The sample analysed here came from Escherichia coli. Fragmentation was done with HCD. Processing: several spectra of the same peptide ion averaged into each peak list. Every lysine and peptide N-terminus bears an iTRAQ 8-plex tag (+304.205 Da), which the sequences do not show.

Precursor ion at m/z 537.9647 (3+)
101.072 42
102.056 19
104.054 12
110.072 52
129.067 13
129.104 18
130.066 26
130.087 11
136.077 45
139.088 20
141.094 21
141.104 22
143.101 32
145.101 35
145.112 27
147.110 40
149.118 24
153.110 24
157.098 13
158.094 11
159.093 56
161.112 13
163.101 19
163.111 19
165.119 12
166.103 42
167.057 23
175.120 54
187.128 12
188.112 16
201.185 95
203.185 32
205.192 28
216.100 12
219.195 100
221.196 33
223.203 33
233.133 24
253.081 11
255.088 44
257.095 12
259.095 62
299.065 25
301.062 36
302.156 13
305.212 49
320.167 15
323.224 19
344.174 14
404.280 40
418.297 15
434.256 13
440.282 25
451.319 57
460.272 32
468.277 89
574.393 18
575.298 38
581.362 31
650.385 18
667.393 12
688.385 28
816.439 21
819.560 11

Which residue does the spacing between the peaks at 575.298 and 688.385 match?
Observed 113.087, residue mass 113.084, matched to leucine or isoleucine (L/I).

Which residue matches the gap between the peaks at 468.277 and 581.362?
A difference of 113.085 is observed; it matches leucine or isoleucine (L/I), residue mass 113.084.

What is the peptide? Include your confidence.
YLSQQIDVWR
ID confidence: 99%

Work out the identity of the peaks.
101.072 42 Imm-Q
102.056 19 unknown
104.054 12 unknown
110.072 52 unknown
129.067 13 unknown
129.104 18 unknown
130.066 26 unknown
130.087 11 unknown
136.077 45 Imm-Y
139.088 20 unknown
141.094 21 unknown
141.104 22 unknown
143.101 32 unknown
145.101 35 unknown
145.112 27 unknown
147.110 40 unknown
149.118 24 unknown
153.110 24 unknown
157.098 13 unknown
158.094 11 y1-NH3
159.093 56 Imm-W
161.112 13 unknown
163.101 19 unknown
163.111 19 unknown
165.119 12 unknown
166.103 42 unknown
167.057 23 unknown
175.120 54 y1
187.128 12 unknown
188.112 16 unknown
201.185 95 unknown
203.185 32 unknown
205.192 28 unknown
216.100 12 unknown
219.195 100 unknown
221.196 33 unknown
223.203 33 unknown
233.133 24 unknown
253.081 11 unknown
255.088 44 unknown
257.095 12 unknown
259.095 62 unknown
299.065 25 unknown
301.062 36 unknown
302.156 13 unknown
305.212 49 whole tag
320.167 15 unknown
323.224 19 unknown
344.174 14 y2-NH3
404.280 40 unknown
418.297 15 unknown
434.256 13 unknown
440.282 25 a1
451.319 57 unknown
460.272 32 y3
468.277 89 b1
574.393 18 unknown
575.298 38 y4
581.362 31 b2
650.385 18 b3-H2O
667.393 12 unknown
688.385 28 y5
816.439 21 y6
819.560 11 unknown